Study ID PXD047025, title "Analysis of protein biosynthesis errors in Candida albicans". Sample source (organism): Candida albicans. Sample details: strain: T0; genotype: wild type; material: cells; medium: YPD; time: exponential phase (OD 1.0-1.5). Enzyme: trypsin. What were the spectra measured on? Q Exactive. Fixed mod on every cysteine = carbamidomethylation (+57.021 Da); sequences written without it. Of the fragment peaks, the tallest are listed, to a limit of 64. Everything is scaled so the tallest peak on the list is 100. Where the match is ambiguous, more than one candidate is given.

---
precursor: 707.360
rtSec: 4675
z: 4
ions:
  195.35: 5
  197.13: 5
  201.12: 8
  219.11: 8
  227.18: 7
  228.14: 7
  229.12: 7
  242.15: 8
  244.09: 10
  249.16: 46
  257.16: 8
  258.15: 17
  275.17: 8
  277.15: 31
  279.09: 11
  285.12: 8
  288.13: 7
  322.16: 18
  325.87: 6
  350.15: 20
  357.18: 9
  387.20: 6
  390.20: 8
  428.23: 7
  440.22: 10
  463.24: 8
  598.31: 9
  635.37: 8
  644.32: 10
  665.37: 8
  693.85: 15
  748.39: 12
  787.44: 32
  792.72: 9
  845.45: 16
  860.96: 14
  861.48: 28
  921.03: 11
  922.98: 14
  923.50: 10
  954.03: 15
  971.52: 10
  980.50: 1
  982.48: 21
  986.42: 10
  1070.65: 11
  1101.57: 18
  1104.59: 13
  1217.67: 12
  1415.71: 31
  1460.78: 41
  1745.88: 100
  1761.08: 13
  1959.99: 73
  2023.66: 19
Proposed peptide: YLYWLQDVGDIDQLDKLTEKDQK (prob. 99%)
Formula: C128H196N30O42 | Bond coverage: 13 of 22 | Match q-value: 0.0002 | Protein: Proteasome regulatory particle lid subunit (RPN13, A0A1D8PDB0) | Location: 99-121
Annotated peaks: y15 at 1745.88 | y17 at 1959.99 | a2 at 249.16 | y12 at 1460.78 | y13++ at 787.44 | b2 at 277.15 | y7 at 861.48 | b7 at 982.48 | YW internal at 350.15 | YW-CO internal at 322.16 | y2-NH3 at 258.15 | y16++ at 922.98 | y9 at 1104.59 | y6 at 748.39 | y10 at 1217.67 | QD internal at 244.09 | b3 at 440.22 | LQD internal at 357.18 | LQ internal at 242.15 | y2-H2O at 257.16 | y2 at 275.17 | y3 at 390.20 | LYW internal at 463.24 | DI-CO internal at 201.12 | DI internal at 229.12 | y17++ at 980.50